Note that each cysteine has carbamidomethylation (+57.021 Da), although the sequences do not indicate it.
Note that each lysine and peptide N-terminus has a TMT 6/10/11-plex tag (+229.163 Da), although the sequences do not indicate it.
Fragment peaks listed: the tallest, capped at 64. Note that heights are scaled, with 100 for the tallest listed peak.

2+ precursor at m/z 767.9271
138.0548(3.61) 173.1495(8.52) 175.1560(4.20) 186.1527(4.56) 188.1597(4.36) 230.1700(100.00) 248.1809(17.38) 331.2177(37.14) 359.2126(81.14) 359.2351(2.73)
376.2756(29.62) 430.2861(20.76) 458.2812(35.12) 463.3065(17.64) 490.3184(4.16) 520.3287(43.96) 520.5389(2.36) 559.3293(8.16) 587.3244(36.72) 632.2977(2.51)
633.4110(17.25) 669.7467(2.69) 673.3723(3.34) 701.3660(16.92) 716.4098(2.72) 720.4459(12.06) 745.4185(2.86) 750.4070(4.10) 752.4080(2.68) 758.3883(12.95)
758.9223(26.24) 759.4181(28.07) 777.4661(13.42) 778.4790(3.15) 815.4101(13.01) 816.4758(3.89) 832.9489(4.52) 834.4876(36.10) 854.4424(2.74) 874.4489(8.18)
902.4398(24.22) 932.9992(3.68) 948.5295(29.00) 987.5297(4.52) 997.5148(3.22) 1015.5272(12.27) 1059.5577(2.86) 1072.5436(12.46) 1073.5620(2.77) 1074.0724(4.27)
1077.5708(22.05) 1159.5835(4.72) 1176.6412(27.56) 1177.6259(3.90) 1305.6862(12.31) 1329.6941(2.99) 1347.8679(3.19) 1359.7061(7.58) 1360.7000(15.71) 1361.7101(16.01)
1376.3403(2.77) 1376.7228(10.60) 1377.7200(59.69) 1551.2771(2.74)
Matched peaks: 376.28: y1 +K; 463.31: y2 +S; 520.33: y3 +G; 633.41: y4 +L; 720.45: y5 +S; 777.47: y6 +G; 834.49: y7 +G; 948.53: y8 +N; 1077.57: y9 +E; 1176.64: y10 +V; 359.21: b1 +E; 458.28: b2 +V; 587.32: b3 +E; 701.37: b4 +N; 758.39: b5 +G; 815.41: b6 +G; 902.44: b7 +S; 1015.53: b8 +L; 1072.54: b9 +G; 1159.58: b10 +S; 816.48: y7-H2O; 1059.56: y9-H2O; 997.51: b8-H2O; 331.22: a1; 430.29: a2; 559.33: a3; 673.37: a4; 874.45: a7; 987.53: a8; 758.92: precursor-H2O^2; 759.42: precursor-NH3^2; 230.17: tag ion
Matches:
- EVENGGSLGSK | 99%
Chemical formula: C59[13C]8H113N15[15N]2O23 | Bonds covered: 10 of 10 | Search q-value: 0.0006 | Neutral mass: 1533.840 Da | Peptide ends: one end was not made by the enzyme | Residues the ladder does not order: none

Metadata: Material from Homo sapiens was analysed. Sample conditions: material: lung tissue; clinical group: never-smoker lung adenocarcinoma without EGFR or ALK alteration; extract: tryptic peptides, high-pH reversed-phase fraction, global proteome; fraction: 2. Proteolysis was carried out with trypsin. Spectra were acquired by HCD fragmentation; the instrument was Q Exactive.